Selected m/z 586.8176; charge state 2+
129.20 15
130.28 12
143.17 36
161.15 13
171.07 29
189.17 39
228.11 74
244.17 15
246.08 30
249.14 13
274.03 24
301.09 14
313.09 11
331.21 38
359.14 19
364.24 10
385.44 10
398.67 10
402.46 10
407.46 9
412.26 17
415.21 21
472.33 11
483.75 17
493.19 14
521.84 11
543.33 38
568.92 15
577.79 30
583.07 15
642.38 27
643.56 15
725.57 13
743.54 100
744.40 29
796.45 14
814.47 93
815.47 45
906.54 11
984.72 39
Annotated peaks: 244.17 y2 +PK | 301.09 y3 +G | 415.21 y4 +N | 543.33 y5 +Q | 642.38 y6 +V | 743.54 y7 +T | 814.47 y8 +A | 984.72 y10 +GL | 189.17 b2 +ST | 246.08 b3 +G | 359.14 b4 +L | 129.20 y1-H2O | 796.45 y8-H2O | 171.07 b2-H2O | 228.11 b3-H2O | 412.26 b5-H2O | 161.15 a2 | 331.21 a4 | 577.79 precursor-H2O(2+) | 643.56 y6 iso1 | 744.40 y7 iso1 | 815.47 y8 iso1
Candidate sequences:
* STGLATVQNGPK: 0.99
Modifications: none
Elemental formula: C49H85N15O18
Theoretical neutral mass: 1171.6197 Da
Error: +0.8 ppm
Bonds covered: 9 of 11
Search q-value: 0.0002

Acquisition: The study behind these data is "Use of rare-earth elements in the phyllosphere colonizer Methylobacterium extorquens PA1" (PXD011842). Source organism: Methylorubrum extorquens PA1. Recorded for this sample: strain: PA1; material: bacterial cells. The protein sample was treated with trypsin for digestion. Spectra were acquired by HCD fragmentation; the instrument was Orbitrap Fusion. Fragment tolerance: 0.5 m/z.